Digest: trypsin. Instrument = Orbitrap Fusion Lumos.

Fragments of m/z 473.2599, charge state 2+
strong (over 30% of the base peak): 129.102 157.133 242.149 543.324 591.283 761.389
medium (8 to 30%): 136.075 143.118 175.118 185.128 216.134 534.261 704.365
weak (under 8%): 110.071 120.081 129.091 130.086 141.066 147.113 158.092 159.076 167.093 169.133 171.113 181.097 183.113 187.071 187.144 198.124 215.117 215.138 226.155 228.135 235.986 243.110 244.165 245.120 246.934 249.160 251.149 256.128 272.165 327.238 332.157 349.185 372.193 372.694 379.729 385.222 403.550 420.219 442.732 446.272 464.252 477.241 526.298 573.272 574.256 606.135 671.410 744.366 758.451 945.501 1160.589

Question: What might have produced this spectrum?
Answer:
1. AIGLGGGASSR	confident, 99%

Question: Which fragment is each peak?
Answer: {"175.12": "y1", "349.19": "y3", "420.22": "y4", "477.24": "y5", "534.26": "y6", "591.28": "y7", "704.37": "y8", "761.39": "y9", "185.13": "b2", "242.15": "b3", "526.30": "b7", "158.09": "y1-17", "332.16": "y3-17", "573.27": "y7-18", "574.26": "y7-17", "744.37": "y9-17", "372.19": "y9-18(2+)", "157.13": "a2", "464.25": "parent-18(2+)", "141.07": "int(AS-18)", "143.12": "int(IG-28)", "159.08": "int(AS)", "171.11": "int(IG)", "228.14": "int(GLG)", "243.11": "int(GGGA)"}